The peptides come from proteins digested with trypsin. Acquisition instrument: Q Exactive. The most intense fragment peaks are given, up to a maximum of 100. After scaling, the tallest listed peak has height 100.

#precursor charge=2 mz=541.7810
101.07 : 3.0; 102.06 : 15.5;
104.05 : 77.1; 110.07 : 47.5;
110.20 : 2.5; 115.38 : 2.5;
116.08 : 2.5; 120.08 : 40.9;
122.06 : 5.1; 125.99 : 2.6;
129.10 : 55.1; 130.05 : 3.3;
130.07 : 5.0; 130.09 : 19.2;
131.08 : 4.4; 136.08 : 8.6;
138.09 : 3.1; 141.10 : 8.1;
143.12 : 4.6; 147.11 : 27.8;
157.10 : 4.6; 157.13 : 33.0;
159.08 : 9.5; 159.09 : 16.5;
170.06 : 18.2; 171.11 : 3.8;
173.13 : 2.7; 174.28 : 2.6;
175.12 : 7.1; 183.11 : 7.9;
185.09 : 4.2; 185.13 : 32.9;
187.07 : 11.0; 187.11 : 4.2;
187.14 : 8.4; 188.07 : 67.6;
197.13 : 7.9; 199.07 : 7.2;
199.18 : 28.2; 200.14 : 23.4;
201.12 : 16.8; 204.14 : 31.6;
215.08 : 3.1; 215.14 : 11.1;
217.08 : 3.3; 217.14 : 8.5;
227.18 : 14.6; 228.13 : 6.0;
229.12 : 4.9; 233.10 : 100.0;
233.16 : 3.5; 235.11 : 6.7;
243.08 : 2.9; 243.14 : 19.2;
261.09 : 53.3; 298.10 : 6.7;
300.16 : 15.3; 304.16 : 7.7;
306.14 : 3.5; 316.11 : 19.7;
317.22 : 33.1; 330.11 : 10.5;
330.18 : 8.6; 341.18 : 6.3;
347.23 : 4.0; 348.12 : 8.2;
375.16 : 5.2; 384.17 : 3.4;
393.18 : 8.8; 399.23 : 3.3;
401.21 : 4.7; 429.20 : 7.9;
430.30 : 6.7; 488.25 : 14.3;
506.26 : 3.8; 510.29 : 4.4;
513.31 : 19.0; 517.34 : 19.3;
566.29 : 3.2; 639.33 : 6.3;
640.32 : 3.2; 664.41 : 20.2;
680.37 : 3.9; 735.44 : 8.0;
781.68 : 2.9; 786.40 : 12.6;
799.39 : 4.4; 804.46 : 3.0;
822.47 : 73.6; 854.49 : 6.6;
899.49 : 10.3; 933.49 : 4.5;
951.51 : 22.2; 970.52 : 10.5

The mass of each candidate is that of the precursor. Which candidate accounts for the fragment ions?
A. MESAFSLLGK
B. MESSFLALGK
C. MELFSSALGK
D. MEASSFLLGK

It's A: MESAFSLLGK.

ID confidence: 0.99
Fragment matches: 147.11 -> y1 +K, 204.14 -> y2 +G, 317.22 -> y3 +L, 430.30 -> y4 +L, 517.34 -> y5 +S, 664.41 -> y6 +F, 735.44 -> y7 +A, 822.47 -> y8 +S, 951.51 -> y9 +E, 261.09 -> b2 +ME, 348.12 -> b3 +S, 129.10 -> y1-H2O, 130.09 -> y1-NH3, 187.11 -> y2-NH3, 804.46 -> y8-H2O, 933.49 -> y9-H2O, 243.08 -> b2-H2O, 330.11 -> b3-H2O, 233.10 -> a2, 131.08 -> SA-CO internal, 143.12 -> LG-CO internal, 159.08 -> SA internal, 171.11 -> LG internal, 173.13 -> SL-CO internal, 183.11 -> SL-H2O internal, 199.07 -> ES-H2O internal, 199.18 -> LL-CO internal, 201.12 -> SL internal, 217.08 -> ES internal, 227.18 -> LL internal, 235.11 -> FS internal, 306.14 -> SAF internal, 393.18 -> SAFS internal, 102.06 -> immonium E, 104.05 -> immonium M, 120.08 -> immonium F